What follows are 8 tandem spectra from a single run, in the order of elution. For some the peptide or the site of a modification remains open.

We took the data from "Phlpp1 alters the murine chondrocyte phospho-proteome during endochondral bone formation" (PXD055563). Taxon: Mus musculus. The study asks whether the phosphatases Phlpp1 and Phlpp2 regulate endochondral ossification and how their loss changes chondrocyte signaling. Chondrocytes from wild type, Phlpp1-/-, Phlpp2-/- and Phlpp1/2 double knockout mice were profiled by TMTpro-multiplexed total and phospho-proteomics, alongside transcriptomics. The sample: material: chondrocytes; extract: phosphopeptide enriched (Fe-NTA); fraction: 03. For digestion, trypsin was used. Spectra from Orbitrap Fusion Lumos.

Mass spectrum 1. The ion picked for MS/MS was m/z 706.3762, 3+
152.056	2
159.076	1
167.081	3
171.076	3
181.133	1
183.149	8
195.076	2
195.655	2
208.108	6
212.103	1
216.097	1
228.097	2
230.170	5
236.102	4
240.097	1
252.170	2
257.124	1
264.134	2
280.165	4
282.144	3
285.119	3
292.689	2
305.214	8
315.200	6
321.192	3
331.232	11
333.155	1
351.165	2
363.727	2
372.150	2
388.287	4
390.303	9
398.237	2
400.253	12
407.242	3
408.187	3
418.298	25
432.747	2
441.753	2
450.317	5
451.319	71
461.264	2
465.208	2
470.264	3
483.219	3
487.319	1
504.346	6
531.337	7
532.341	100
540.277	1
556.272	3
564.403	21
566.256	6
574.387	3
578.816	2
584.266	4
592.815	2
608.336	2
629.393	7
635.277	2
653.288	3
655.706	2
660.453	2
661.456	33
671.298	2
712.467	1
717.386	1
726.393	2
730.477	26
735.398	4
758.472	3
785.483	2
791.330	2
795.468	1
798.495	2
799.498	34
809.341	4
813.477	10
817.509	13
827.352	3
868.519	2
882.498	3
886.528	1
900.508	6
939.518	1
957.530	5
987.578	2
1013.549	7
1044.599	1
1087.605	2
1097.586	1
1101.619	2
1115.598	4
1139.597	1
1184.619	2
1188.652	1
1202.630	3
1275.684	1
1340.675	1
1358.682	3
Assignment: [+304.2071]-INPPSSGGTSSS[+79.9663]PIK[+304.2071]
Conf.: probable, 95%
Runners-up: none
Chemical formula: C76[13C]14H152N19[15N]4O32P
Calculated mass: 2116.1062 Da
Precursor mass error: +0.2 ppm
Observed mass: 2116.107 Da
Peak annotations:
y1 +K[+304.2071]: 451.32
y2 +I: 564.40
y3 +P: 661.46
y3++: 331.23
b1 +[+304.2071]-I: 418.30
b2 +N: 532.34
b3 +P: 629.39
b5 +PS: 813.48
b6 +S: 900.51
b7 +G: 957.53
b9 +GT: 1115.60
b10 +S: 1202.63
y4-H3PO4: 730.48
y5-H3PO4: 817.51
b5-H2O: 795.47
b6-H2O: 882.50
b7-H2O: 939.52
b9-H2O: 1097.59
b10-H2O: 1184.62
b12-H3PO4: 1358.68
a1: 390.30
a2: 504.35
a5: 785.48
a9: 1087.61
GT internal: 159.08
NP internal: 212.10
GGT internal: 216.10
PPS-H2O internal: 264.13
PPS internal: 282.14
PPSSGG internal: 483.22
intact tag: 305.21

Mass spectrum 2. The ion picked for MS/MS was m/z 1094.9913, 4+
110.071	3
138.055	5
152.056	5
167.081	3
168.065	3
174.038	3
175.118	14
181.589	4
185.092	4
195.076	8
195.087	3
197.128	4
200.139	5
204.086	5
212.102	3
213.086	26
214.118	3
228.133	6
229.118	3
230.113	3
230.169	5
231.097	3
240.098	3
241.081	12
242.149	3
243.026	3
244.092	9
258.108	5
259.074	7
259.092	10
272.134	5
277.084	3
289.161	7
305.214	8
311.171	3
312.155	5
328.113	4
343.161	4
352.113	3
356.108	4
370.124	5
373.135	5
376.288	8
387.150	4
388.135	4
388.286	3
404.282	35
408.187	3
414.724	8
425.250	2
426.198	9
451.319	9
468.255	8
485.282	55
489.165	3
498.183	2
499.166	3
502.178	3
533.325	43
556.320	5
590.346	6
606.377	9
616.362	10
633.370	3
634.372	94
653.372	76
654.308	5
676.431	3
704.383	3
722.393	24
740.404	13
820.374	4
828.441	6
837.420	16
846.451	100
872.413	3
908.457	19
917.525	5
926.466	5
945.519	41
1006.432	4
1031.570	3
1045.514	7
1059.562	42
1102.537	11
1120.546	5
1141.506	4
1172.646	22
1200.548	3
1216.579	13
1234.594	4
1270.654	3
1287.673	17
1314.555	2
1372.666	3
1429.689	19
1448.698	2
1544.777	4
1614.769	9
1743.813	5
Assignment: [+304.2071]-VETPDVNLDQEEEIQM[+15.9949]ETDEGQGGVNGHADS[+79.9663]PAPVNR
Conf.: secure, 99%
Runners-up: none
Chemical formula: C170[13C]7H280N49[15N]2O74PS
Calculated mass: 4375.9349 Da
Precursor mass error: +0.3 ppm
Observed mass: 4375.936 Da
Peak annotations:
y1 +R: 175.12
y2 +N: 289.16
y4 +PV: 485.28
y5 +A: 556.32
y6 +P: 653.37
y7 +S[+79.9663]: 820.37
y9 +AD: 1006.43
y12 +NGH: 1314.56
b1 +[+304.2071]-V: 404.28
b2 +E: 533.33
b3 +T: 634.37
b5 +PD: 846.45
b6 +V: 945.52
b7 +N: 1059.56
b8 +L: 1172.65
b9 +D: 1287.67
b11 +QE: 1544.78
y2-NH3: 272.13
y4-NH3: 468.26
y7-H3PO4: 722.39
y8-H3PO4: 837.42
y9-H3PO4: 908.46
y10-H3PO4: 1045.51
y11-H3PO4: 1102.54
y12-H3PO4: 1216.58
y14-H3PO4: 1372.67
y15-H3PO4: 1429.69
y17-H3PO4: 1614.77
y18-H3PO4: 1743.81
y18-H3PO4++: 872.41
b3-H2O: 616.36
b5-H2O: 828.44
b9-NH3: 1270.65
a1: 376.29
a3: 606.38
a6: 917.53
a7: 1031.57
PD-CO internal: 185.09
GH internal: 195.09
PV internal: 197.13
NL-CO internal: 200.14
PD internal: 213.09
VN internal: 214.12
NL internal: 228.13
LD internal: 229.12
QE-CO internal: 230.11
ET internal: 231.10
QE-H2O internal: 240.10
EE-H2O internal: 241.08
IQ internal: 242.15
DQ internal: 244.09
QE internal: 258.11
M[+15.9949]E-H2O internal: 259.07
EE internal: 259.09
M[+15.9949]E internal: 277.08
PVN internal: 311.17
PDV internal: 312.16
NLD internal: 343.16
EEE-H2O internal: 370.12
DQE internal: 373.14
QEE internal: 387.15
EEE internal: 388.14
PDVN internal: 426.20
DQEE internal: 502.18
PDVNLD internal: 654.31
immonium H: 110.07
intact tag: 305.21

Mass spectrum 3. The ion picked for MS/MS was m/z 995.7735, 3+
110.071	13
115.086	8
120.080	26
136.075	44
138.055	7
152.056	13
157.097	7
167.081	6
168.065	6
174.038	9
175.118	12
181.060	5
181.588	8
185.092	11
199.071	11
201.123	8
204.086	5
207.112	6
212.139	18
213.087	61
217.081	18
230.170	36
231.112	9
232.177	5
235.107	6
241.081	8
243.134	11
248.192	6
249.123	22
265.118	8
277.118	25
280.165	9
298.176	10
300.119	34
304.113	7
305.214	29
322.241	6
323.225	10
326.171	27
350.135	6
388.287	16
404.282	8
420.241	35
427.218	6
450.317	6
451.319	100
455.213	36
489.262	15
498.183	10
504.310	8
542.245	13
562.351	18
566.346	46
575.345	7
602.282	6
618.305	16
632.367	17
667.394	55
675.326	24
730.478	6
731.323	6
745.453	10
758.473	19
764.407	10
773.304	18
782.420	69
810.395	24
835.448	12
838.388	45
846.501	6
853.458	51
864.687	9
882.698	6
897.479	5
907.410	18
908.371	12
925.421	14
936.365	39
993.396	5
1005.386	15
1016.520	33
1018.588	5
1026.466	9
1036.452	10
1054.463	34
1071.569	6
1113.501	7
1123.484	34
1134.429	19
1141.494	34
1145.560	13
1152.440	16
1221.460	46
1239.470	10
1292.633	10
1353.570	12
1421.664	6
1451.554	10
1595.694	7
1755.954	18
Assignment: [+304.2071]-DS[+79.9663]EGYSESPDLEFEYADTDK[+304.2071]
Conf.: secure, 99%
Runners-up: none
Chemical formula: C114[13C]14H188N23[15N]4O52P
Calculated mass: 2984.2985 Da
Precursor mass error: +0.0 ppm
Observed mass: 2984.299 Da
Peak annotations:
y1 +K[+304.2071]: 451.32
y2 +D: 566.35
y3 +T: 667.39
y4 +D: 782.42
y5 +A: 853.46
y6 +Y: 1016.52
y7 +E: 1145.56
y8 +F: 1292.63
y9 +E: 1421.66
b1 +[+304.2071]-D: 420.24
b4 +S[+79.9663]EG: 773.30
b5 +Y: 936.37
b7 +SE: 1152.44
b8 +S: 1239.47
b10 +PD: 1451.55
y4-H2O: 764.41
y5-H2O: 835.45
b2-H3PO4: 489.26
b3-H3PO4: 618.31
b4-H3PO4: 675.33
b5-H3PO4: 838.39
b6-H3PO4: 925.42
b6-H2O: 1005.39
b7-H3PO4: 1054.46
b7-H2O: 1134.43
b8-H3PO4: 1141.49
b8-H2O: 1221.46
b10-H3PO4: 1353.57
b12-H3PO4: 1595.69
a5: 908.37
SP-CO internal: 157.10
SP-H2O internal: 167.08
SP internal: 185.09
SE-H2O internal: 199.07
YA-CO internal: 207.11
PD internal: 213.09
SE internal: 217.08
YA internal: 235.11
LE internal: 243.13
EF-CO internal: 249.12
EF internal: 277.12
SPD internal: 300.12
SES internal: 304.11
PDL internal: 326.17
EGY internal: 350.14
PDLE internal: 455.21
PDLEF internal: 602.28
PDLEFE internal: 731.32
immonium F: 120.08
immonium Y: 136.08
intact tag: 305.21

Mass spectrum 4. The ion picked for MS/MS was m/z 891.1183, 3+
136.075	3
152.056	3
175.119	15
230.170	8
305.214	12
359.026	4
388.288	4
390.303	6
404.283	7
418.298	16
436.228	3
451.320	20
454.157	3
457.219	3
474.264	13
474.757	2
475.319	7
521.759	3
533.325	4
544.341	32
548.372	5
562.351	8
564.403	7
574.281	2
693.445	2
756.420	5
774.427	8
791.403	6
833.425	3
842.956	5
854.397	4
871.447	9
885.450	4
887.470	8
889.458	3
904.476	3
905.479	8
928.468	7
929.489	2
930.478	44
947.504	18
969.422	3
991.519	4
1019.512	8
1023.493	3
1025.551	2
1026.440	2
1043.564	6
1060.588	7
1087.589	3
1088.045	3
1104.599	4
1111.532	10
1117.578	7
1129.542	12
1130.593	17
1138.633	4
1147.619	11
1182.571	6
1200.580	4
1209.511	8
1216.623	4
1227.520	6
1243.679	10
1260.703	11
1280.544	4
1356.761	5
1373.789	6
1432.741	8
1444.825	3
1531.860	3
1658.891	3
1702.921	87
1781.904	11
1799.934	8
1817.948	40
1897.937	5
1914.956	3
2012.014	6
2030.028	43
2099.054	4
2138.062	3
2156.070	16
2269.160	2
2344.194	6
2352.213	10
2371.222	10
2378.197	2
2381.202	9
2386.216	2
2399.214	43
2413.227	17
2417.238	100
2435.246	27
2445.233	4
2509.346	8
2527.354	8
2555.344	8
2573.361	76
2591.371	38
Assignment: [+304.2071]-LGS[+79.9663]PDDGNSALLSLPGYRPTTR
Conf.: secure, 99%
Runners-up: none
Chemical formula: C106[13C]7H185N30[15N]2O40P
Calculated mass: 2670.3339 Da
Precursor mass error: -0.3 ppm
Observed mass: 2670.333 Da
Peak annotations:
y1 +R: 175.12
y4 +PTT: 474.26
y8: 947.50
y9 +L: 1060.59
y10 +S: 1147.62
y11 +L: 1260.70
y12 +L: 1373.79
y13 +A: 1444.83
y14 +S: 1531.86
y16 +GN: 1702.92
y17 +D: 1817.95
y19 +PD: 2030.03
b1 +[+304.2071]-L: 418.30
b2 +G: 475.32
b5 +S[+79.9663]PD: 854.40
b6 +D: 969.42
b7 +G: 1026.44
b9 +NS: 1227.52
y7-NH3: 833.43
y8-H2O: 929.49
y8-NH3: 930.48
y9-NH3: 1043.56
y10-NH3: 1130.59
y11-NH3: 1243.68
y12-NH3: 1356.76
y16-H2O++: 842.96
y17-H2O: 1799.93
y18-H2O: 1914.96
y19-H2O: 2012.01
y20-H3PO4: 2099.05
y21-H3PO4: 2156.07
b3-H3PO4: 544.34
b5-H3PO4: 756.42
b6-H3PO4: 871.45
b7-H3PO4: 928.47
b9-H3PO4: 1129.54
b9-H2O: 1209.51
b10-H3PO4: 1200.58
b10-H2O: 1280.54
a1: 390.30
parent-NH3+++: 885.45
immonium Y: 136.08
intact tag: 305.21

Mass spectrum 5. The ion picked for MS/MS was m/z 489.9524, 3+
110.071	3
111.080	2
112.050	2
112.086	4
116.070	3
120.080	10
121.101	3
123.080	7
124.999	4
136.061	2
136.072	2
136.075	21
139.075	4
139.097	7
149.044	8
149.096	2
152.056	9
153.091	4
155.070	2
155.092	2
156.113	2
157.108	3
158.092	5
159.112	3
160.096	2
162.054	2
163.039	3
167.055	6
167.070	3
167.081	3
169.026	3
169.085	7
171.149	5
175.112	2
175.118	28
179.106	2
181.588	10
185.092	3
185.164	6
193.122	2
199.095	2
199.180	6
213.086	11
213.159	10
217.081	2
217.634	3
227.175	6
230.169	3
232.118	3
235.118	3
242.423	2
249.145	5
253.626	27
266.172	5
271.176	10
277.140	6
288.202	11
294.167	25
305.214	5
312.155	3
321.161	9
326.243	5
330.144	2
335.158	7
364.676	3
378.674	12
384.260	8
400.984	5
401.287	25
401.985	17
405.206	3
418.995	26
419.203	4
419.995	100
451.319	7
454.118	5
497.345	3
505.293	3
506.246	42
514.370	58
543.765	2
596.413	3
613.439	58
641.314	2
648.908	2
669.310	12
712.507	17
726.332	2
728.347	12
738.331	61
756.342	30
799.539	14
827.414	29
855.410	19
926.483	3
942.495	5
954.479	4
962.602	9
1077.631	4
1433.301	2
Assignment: [+304.2071]-RQLFLPSM[+15.9949]R
Conf.: uncertain, 60%
Runners-up: something else [uncertain, 40%]
Observed mass: 1466.835 Da
Peak annotations:
y1 +R: 175.12
y4 +PSM[+15.9949]: 506.25
y4++: 253.63
b5: 962.60
y1-H2O: 157.11
y1-NH3: 158.09
immonium R-NH3: 112.09
immonium F: 120.08
intact tag: 305.21

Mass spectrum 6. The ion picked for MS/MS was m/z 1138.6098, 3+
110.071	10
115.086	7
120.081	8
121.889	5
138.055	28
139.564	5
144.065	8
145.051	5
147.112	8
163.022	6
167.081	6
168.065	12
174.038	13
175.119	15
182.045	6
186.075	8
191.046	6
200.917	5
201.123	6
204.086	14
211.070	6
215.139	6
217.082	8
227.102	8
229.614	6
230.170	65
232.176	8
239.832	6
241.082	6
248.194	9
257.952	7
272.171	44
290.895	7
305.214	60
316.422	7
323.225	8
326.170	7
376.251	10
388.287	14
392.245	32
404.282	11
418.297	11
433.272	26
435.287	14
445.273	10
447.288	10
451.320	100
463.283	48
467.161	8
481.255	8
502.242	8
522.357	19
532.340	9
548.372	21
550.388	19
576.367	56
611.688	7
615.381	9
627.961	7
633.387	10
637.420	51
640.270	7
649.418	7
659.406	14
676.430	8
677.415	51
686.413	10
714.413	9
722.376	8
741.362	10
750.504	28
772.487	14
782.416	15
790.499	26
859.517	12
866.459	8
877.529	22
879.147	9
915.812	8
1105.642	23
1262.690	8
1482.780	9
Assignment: [+304.2071]-SALTLSLDSS[+79.9663]PK[+304.2071]SDEESEVISVK[+304.2071]
Conf.: uncertain, 40%
Runners-up: [+304.2071]-SALTLSLDSSPK[+304.2071]SDEES[+79.9663]EVISVK[+304.2071] [outside chance, 35%]; [+304.2071]-SALTLSLDS[+79.9663]SPK[+304.2071]SDEESEVISVK[+304.2071] [outside chance, 10%]; [+304.2071]-SALTLSLDSSPK[+304.2071]S[+79.9663]DEESEVISVK[+304.2071] [outside chance, 10%]
Observed mass: 3412.808 Da
Peak annotations, taking the likeliest candidate:
y1 +K[+304.2071]: 451.32
y2 +V: 550.39
y3 +S: 637.42
y4 +I: 750.50
b1 +[+304.2071]-S: 392.25
b2 +A: 463.28
b3 +L: 576.37
b4 +T: 677.42
b5 +L: 790.50
b6 +S: 877.53
b8 +LD: 1105.64
b2-H2O: 445.27
b4-H2O: 659.41
b5-H2O: 772.49
b6-H2O: 859.52
a2: 435.29
a3: 548.37
a4: 649.42
LS internal: 201.12
LT internal: 215.14
ES internal: 217.08
intact tag: 305.21

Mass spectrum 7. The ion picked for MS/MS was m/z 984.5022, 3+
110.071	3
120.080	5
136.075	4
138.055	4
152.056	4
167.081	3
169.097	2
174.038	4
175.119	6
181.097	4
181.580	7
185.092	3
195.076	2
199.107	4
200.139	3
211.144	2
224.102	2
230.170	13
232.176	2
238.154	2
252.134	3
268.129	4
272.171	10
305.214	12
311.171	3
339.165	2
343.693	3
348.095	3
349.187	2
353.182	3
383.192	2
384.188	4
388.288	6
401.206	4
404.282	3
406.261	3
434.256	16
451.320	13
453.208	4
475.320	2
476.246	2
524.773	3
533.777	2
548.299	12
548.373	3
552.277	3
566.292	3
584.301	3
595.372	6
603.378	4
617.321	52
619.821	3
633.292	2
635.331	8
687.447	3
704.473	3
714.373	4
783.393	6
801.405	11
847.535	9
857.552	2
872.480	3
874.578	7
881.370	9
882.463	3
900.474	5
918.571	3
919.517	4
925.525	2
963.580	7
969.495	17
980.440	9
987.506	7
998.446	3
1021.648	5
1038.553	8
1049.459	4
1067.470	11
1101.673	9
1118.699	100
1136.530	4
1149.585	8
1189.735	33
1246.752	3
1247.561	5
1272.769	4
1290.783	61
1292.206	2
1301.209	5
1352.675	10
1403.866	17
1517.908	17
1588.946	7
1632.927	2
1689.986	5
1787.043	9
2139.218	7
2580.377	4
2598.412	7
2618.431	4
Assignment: [+304.2071]-ENS[+79.9663]PSVS[+79.9663]PTANITAPFGLK[+304.2071]PR
Conf.: probable, 90%
Runners-up: [+304.2071]-ENSPS[+79.9663]VS[+79.9663]PTANITAPFGLK[+304.2071]PR [outside chance, 10%]
Chemical formula: C112[13C]14H207N29[15N]4O43P2
Calculated mass: 2950.4852 Da
Precursor mass error: -0.1 ppm
Observed mass: 2950.485 Da
Peak annotations, taking the likeliest candidate:
y1 +R: 175.12
y2 +P: 272.17
y3 +K[+304.2071]: 704.47
y5 +GL: 874.58
y6 +F: 1021.65
y7 +P: 1118.70
y8 +A: 1189.74
y8++: 595.37
y9 +T: 1290.78
y10 +I: 1403.87
y11 +N: 1517.91
y12 +A: 1588.95
y13 +T: 1689.99
y14 +P: 1787.04
b1 +[+304.2071]-E: 434.26
b2 +N: 548.30
b6: 998.45
y3-NH3: 687.45
y5-NH3: 857.55
y7-NH3: 1101.67
y9-H2O: 1272.77
y18-H3PO4: 2139.22
b3-H3PO4: 617.32
b4-H3PO4: 714.37
b5-H3PO4: 801.41
b5-H2O: 881.37
b6-H3PO4: 900.47
b6-H2O: 980.44
b7-H3PO4: 1067.47
a1: 406.26
PS-H2O internal: 167.08
AP internal: 169.10
PT-H2O internal: 181.10
PS internal: 185.09
PT internal: 199.11
PTAN internal: 384.19
PFGLK[+304.2071] internal: 847.54
immonium F: 120.08
intact tag: 305.21

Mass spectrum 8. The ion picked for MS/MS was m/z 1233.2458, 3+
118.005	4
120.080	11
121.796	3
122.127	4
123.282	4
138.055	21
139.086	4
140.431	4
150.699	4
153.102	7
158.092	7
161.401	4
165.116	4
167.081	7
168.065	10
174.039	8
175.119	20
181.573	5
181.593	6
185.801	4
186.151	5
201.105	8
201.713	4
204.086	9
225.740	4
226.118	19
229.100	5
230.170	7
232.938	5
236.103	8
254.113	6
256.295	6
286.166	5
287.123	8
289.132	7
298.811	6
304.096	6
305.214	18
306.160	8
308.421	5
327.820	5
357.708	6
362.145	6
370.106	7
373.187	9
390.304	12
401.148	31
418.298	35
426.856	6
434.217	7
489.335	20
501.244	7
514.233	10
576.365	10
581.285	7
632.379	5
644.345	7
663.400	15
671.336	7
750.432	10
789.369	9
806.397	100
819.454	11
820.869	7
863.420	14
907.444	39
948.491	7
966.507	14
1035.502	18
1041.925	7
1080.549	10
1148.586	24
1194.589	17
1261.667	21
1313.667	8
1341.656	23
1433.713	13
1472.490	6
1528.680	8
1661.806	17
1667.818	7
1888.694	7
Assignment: [+304.2071]-IASSSSENNFLSGS[+79.9663]PSSPMGDILQTPQFQMR
Conf.: uncertain, 45%
Runners-up: [+304.2071]-IASSSSENNFLSGSPSS[+79.9663]PMGDILQTPQFQMR [outside chance, 35%]; [+304.2071]-IASSSSENNFLS[+79.9663]GSPSSPMGDILQTPQFQMR [outside chance, 10%]; [+304.2071]-IASSSSENNFLSGSPS[+79.9663]SPMGDILQTPQFQMR [outside chance, 5%]
Observed mass: 3696.716 Da
Peak annotations, taking the likeliest candidate:
y1 +R: 175.12
y2 +M: 306.16
y3 +Q: 434.22
y4 +F: 581.29
y6 +PQ: 806.40
y7 +T: 907.44
y8 +Q: 1035.50
y9 +L: 1148.59
y10 +I: 1261.67
y12 +GD: 1433.71
y14 +PM: 1661.81
b1 +[+304.2071]-I: 418.30
b2 +A: 489.34
b3 +S: 576.37
b4 +S: 663.40
b5 +S: 750.43
b7 +SE: 966.51
b8 +N: 1080.55
b9 +N: 1194.59
b10 +F: 1341.66
y1-NH3: 158.09
y2-NH3: 289.13
y6-NH3: 789.37
b6-H2O: 819.45
b7-H2O: 948.49
b14-H3PO4: 1667.82
a1: 390.30
a10: 1313.67
PM-CO internal: 201.11
PQ internal: 226.12
PM internal: 229.10
MGD internal: 304.10
PQF internal: 373.19
PMGD internal: 401.15
PQFQ internal: 501.24
PMGDI internal: 514.23
immonium F: 120.08
intact tag: 305.21